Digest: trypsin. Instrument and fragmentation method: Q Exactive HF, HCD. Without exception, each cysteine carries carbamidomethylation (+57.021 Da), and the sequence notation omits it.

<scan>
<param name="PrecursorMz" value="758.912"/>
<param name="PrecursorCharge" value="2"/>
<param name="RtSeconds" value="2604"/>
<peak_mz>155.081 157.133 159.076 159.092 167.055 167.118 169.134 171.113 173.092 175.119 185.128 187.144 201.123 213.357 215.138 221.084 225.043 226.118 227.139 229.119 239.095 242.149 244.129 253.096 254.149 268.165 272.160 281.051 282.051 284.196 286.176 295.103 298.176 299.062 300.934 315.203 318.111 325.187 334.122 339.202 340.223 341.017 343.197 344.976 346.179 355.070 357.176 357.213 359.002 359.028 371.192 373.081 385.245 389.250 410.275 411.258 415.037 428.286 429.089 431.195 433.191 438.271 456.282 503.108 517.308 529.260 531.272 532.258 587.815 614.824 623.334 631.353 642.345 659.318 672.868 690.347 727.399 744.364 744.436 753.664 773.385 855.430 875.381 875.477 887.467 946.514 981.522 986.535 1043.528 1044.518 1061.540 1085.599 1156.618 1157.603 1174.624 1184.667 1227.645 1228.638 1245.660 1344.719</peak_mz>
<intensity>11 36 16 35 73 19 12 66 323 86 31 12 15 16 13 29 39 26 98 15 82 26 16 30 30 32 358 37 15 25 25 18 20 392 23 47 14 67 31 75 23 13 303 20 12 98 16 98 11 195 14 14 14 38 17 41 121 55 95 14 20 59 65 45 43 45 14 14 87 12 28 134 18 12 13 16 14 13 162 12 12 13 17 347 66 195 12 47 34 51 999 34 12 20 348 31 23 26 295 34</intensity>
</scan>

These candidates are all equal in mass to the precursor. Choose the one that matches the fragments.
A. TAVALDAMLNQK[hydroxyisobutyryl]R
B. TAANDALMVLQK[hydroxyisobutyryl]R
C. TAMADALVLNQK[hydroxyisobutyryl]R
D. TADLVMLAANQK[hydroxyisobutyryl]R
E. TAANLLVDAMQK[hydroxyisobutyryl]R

A fits best. b and y ions matched in the spectrum: 21 for A, 7 for B, 9 for C, 7 for D and 7 for E.

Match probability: 90%
Fragment matches: 175.119 (y1); 389.250 (y2); 517.308 (y3); 631.353 (y4); 744.436 (y5); 875.477 (y6); 946.514 (y7); 1061.540 (y8); 531.272 (y8++); 1174.624 (y9); 587.815 (y9++); 1245.660 (y10); 623.334 (y10++); 1344.719 (y11); 672.868 (y11++); 173.092 (b2); 272.160 (b3); 343.197 (b4); 456.282 (b5); 642.345 (b7); 773.385 (b8); 1043.528 (y8-H2O); 1044.518 (y8-NH3); 1156.618 (y9-H2O); 1157.603 (y9-NH3); 1227.645 (y10-H2O); 1228.638 (y10-NH3); 614.824 (y10-NH3++); 155.081 (b2-H2O); 254.149 (b3-H2O); 325.187 (b4-H2O); 438.271 (b5-H2O); 315.203 (a4); 428.286 (a5); 157.133 (int. AL-CO); 171.113 (int. AV); 185.128 (int. AL); 201.123 (int. LD-CO); 229.119 (int. LD); 242.149 (int. AVA); 284.196 (int. VAL); 318.111 (int. DAM); 371.192 (int. ALDA); 431.195 (int. LDAM)